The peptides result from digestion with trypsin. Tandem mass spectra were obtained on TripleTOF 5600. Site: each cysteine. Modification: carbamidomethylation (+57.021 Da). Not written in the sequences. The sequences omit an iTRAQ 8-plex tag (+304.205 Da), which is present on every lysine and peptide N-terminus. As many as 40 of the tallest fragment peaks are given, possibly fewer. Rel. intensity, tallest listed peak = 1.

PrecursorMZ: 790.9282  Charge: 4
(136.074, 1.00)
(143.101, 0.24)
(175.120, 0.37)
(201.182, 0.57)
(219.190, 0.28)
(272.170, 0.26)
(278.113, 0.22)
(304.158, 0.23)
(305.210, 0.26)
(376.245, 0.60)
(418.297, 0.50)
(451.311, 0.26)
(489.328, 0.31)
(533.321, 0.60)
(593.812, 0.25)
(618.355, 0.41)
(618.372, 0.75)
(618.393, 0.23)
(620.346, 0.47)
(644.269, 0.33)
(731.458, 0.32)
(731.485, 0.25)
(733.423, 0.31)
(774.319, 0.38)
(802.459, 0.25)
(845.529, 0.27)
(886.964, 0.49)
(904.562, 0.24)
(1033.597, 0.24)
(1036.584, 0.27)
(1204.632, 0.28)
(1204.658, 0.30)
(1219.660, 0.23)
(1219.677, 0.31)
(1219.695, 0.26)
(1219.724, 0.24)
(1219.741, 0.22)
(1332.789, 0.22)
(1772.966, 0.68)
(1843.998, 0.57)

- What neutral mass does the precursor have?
  3159.684 Da = 4 × (m/z − 1.00728).

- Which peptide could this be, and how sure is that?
  ALELNETELAGGYYLSVEEAKPR [very high]

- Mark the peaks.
  immonium Y 136.074
y1 175.120
y2 272.170
internal GGY 278.113
cleaved tag 305.210
b1 376.245
b2 489.328
b3 618.372
b4 731.458
y13^2+ 886.964
y5 904.562
y6 1033.597
b8 1204.632
y8 1219.695
y9 1332.789
y13 1772.966
y14 1843.998

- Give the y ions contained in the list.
  y1, y2, y5, y6, y8, y9, y13 and y14.

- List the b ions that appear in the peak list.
  b1, b2, b3, b4 and b8.

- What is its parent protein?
  RRM domain-containing protein (Ahy_A03g016500, A0A445E3H0), residues 639 to 661; the same sequence is also encoded elsewhere (other genes: 1).

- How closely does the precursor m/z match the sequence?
  The expected m/z is 790.9301, making the error -2.4 ppm.